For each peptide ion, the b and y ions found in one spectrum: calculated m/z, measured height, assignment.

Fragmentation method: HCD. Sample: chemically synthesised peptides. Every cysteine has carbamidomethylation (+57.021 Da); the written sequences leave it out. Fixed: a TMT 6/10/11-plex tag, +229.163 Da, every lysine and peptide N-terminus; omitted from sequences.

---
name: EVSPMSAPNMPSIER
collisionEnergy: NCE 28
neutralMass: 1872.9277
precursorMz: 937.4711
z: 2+
mzs: [545.313, 1329.629, 458.281, 931.476, 359.213, 943.467, 1416.661, 175.119, 1273.612, 1515.729, 601.330, 860.439, 1014.504, 1101.536, 773.406, 1142.571, 732.371, 1699.823, 708.834, 304.162, 665.318, 504.278]
intensities: [9999, 8300, 7299, 6699, 6601, 6298, 5400, 3200, 2900, 2600, 2400, 1999, 1800, 1700, 1500, 1200, 900, 800, 600, 500, 500, 400]
ion: ["b3", "y12", "b2", "b7", "b1", "y8", "y13", "y1", "b10", "y14", "y5", "b6", "y9", "y10", "b5", "b9", "y6", "b14", "y13++", "y2", "y12++", "y4"]

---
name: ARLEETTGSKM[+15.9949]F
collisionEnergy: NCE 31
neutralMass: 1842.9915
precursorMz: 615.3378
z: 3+
mzs: [414.742, 350.221, 515.790, 587.817, 766.446, 814.433]
intensities: [9999, 5000, 5000, 5000, 5000, 5000]
ion: ["b5++", "b4++", "b7++", "b9++", "b10++", "y5"]

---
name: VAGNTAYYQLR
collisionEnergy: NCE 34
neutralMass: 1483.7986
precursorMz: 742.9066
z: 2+
mzs: [1156.575, 329.239, 175.119, 906.488, 400.276, 1085.537, 1069.552, 672.388, 1197.610, 571.340, 1310.694, 457.297, 813.425, 914.473, 579.325, 416.262, 288.203, 1028.516]
intensities: [9999, 9799, 6899, 6601, 3701, 3501, 2800, 2700, 2500, 1700, 1500, 1300, 1100, 1100, 1000, 900, 800, 700]
ion: ["y10", "b1", "y1", "b7", "b2", "y9", "b8", "b5", "b9", "b4", "b10", "b3", "y6", "y7", "y4", "y3", "y2", "y8"]